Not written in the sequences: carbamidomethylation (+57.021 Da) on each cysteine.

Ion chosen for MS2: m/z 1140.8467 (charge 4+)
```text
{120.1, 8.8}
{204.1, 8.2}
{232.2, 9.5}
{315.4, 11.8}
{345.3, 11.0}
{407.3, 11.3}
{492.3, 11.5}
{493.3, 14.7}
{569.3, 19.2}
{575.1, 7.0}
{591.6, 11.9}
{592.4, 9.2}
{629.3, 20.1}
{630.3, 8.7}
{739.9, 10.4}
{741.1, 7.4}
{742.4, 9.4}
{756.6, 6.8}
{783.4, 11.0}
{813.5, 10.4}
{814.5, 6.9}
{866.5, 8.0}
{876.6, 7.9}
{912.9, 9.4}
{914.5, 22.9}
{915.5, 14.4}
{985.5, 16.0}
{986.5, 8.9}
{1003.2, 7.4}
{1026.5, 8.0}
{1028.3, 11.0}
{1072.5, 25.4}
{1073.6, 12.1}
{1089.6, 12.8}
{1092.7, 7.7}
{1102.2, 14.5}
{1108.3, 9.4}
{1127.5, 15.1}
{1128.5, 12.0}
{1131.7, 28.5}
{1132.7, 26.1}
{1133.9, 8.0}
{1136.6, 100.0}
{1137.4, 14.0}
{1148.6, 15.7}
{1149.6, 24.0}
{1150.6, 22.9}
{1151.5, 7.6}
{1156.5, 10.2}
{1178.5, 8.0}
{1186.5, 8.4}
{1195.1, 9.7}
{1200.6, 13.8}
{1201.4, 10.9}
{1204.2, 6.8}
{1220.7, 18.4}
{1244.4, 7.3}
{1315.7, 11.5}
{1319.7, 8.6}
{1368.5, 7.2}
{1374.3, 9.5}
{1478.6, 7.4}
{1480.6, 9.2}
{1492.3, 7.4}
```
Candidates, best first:
- EPTESTQQLNKPEVLEVTLNRPFLFAVYDQSATALHFLGR isolated at M+1, medium, 80%
Observed mass: 4559.358 Da (M+1 peak)
Assigned peaks: 1072.5 [y10] | 914.5 [y8] | 629.3 [y5] | 985.5 [y9] | 493.3 [y9 2+] | 1102.2 [y29 3+] | 915.5 [y8 isotope] | 1200.6 [y11] | 1073.6 [y10 isotope] | 315.4 [y5 2+] | 1315.7 [y12] | 492.3 [y4] | 407.3 [y7 2+] | 345.3 [y3] | 1201.4 [y11 isotope] | 813.5 [y7] | 739.9 [y13 2+] | 1195.1 [b21-H2O 2+] | 232.2 [y2] | 912.9 [y24 3+ or b16 2+] | 742.4 [y6] | 120.1 [F immonium] | 630.3 [y5 isotope] | 1319.7 [y23 2+] | 1478.6 [y13] | 814.5 [y7 isotope] | 1204.2 [b21 2+]

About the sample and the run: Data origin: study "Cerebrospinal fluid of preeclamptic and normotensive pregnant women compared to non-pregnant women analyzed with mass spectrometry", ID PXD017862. Sample organism: Homo sapiens. Conditions of this sample: material: cerebrospinal fluid. Proteins were proteolysed with trypsin. Instrument used: Orbitrap Fusion Lumos. Fragmentation used: HCD. MS2 resolution: low (0.5 m/z tolerance).